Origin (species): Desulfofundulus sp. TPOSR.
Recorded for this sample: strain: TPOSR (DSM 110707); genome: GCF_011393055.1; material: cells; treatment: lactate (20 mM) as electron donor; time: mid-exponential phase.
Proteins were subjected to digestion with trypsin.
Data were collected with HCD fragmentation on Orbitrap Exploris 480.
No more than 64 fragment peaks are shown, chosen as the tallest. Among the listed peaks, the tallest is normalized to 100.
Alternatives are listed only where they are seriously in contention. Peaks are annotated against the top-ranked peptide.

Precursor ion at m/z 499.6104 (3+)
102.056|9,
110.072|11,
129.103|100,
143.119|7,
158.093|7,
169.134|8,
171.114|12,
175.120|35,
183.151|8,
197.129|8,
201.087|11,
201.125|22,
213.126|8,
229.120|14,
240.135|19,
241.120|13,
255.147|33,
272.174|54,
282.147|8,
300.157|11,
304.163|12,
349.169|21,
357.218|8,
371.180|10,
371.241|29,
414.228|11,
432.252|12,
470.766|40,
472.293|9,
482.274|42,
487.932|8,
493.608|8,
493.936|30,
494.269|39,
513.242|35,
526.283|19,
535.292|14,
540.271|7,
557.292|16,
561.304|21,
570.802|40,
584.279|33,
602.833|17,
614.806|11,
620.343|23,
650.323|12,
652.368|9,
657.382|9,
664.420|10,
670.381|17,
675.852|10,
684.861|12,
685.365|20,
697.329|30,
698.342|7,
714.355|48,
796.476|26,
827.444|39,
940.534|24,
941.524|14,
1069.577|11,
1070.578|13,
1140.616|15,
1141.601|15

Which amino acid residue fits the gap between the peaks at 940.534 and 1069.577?
The spacing comes out at 129.043. That corresponds to glutamate (E), residue mass 129.043.

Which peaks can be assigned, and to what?
102.056: immonium E, 110.072: immonium H, 143.119: int. VA-CO, 158.093: y1-NH3, 171.114: int. VA, 175.120: y1, 201.087: int. AE, 201.125: int. EV-CO, 229.120: int. EV, 240.135: b2-H2O, 241.120: b2-NH3, 282.147: int. EVA-H2O, 300.157: int. EVA, 304.163: y2, 349.169: y5-NH3 2+, 357.218: b3, 414.228: y6 2+, 432.252: y3, 470.766: y7 2+, 493.608: precursor-H2O 3+, 493.936: precursor-NH3 3+, 494.269: precursor-NH3 3+ M+1, 526.283: y8-H2O 2+, 535.292: y8 2+, 540.271: b5-NH3, 557.292: b5, 561.304: y4, 570.802: y9 2+, 620.343: y10 2+, 652.368: b6-H2O, 670.381: b6, 675.852: y11-H2O 2+, 684.861: y11 2+, 697.329: y5-NH3, 714.355: y5, 827.444: y6, 940.534: y7, 1069.577: y8, 1070.578: y8 M+1, 1140.616: y9

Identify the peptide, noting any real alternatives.
KEVAELLH[Oxidation]EKER (probable, 90%)

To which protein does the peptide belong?
Small ribosomal subunit protein uS2 (rpsB, A0A6N7IQY3, Desulfofundulus thermobenzoicus), residues 132 to 143.